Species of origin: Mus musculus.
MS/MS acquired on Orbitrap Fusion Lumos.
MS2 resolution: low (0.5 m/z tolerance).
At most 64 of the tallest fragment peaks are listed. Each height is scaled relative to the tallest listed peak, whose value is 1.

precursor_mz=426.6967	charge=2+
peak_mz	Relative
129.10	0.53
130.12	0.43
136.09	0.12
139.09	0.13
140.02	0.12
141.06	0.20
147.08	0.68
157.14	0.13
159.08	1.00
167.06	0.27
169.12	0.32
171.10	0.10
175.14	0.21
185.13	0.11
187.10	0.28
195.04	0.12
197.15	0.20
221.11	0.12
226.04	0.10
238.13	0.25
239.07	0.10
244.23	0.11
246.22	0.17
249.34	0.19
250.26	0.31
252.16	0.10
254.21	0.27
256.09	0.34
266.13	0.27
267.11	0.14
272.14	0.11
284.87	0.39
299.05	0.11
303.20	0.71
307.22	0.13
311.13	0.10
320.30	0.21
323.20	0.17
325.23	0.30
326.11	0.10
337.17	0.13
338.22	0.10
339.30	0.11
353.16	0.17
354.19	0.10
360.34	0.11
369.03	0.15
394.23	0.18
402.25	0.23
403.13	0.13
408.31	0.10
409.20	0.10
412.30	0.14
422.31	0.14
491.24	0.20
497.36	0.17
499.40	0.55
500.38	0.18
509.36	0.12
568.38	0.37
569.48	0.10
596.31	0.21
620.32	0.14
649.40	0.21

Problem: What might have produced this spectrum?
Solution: DAS[+79.9663]PVGVK (99%)

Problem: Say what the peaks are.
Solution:
129.10	y1-H2O
147.08	y1
159.08	a2
169.12	b2-H2O
187.10	b2
246.22	y2
250.26	y5²⁺
256.09	b3-H3PO4
284.87	y6-H3PO4²⁺
303.20	y3
353.16	b4-H3PO4
402.25	y4
499.40	y5
500.38	y5 M+1
568.38	y6-H3PO4
569.48	y6-H3PO4 M+1

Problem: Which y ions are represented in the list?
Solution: y1, y2, y3, y4 and y5.

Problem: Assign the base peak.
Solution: The identity of the m/z 159.08 peak is a2: the first 2 residues (DA), charge 1+, minus CO.

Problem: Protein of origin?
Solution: Voltage-dependent calcium channel gamma-2 subunit (Cacng2, O88602), residues 251 to 258.

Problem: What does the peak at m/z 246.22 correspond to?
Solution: Identity of m/z 246.22: y2 - the last 2 residues (VK), charge 1+.